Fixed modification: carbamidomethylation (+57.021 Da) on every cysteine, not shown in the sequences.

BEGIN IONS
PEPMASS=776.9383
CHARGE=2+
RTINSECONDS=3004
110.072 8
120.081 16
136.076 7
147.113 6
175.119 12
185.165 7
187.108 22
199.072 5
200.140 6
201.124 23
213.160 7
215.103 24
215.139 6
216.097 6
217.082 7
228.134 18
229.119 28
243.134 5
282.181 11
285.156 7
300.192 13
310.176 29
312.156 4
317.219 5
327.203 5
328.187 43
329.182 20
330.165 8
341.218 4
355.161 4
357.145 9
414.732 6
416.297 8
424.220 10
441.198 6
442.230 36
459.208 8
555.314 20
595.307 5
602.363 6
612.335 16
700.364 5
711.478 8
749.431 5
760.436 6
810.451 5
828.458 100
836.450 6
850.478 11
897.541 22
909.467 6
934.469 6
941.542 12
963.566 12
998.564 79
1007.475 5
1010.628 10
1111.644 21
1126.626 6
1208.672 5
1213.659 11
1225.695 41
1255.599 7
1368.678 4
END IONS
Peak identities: y1+ = 147.113, y3+ = 416.297, y5+ = 602.363, y7+ = 828.458, y7++ = 414.732, y8+ = 941.542, y9+ = 998.564, y10+ = 1111.644, y11+ = 1225.695, b2+ = 215.103, b3+ = 328.187, b4+ = 442.230, b5+ = 555.314, b6+ = 612.335, y7-H2O+ = 810.451, y11-NH3+ = 1208.672, b3-H2O+ = 310.176, b4-H2O+ = 424.220, b6-NH3+ = 595.307, a2+ = 187.108, a3+ = 300.192, int. IN-CO = 200.140, int. TI = 215.139, int. IN = 228.134, int. NIG = 285.156, int. TIN = 329.182, int. INI = 341.218
Putative peptide: (ac)-ATINIGIPEADRIK, 99%
Calculated mass: 1551.8621 Da; Precursor error: -0.0 ppm; Cleavages seen: 9 of 13; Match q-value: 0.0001; Protein match: Protein MrgA (mrgA, P73321); Order not fixed by the main ion series: A1-T2, P8-E9, A10-D11, R12-I13

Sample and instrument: Sample: Synechocystis sp. PCC 6803 substr. GT-I. Recorded for this sample: strain: PCC 6803 substrain GT-I; material: cells; medium: BG-11; setting: turbidostat photobioreactor, artificial day-night light regime, 7% CO2. Proteins were cut into peptides with trypsin. Instrument and fragmentation method: Q Exactive HF, HCD.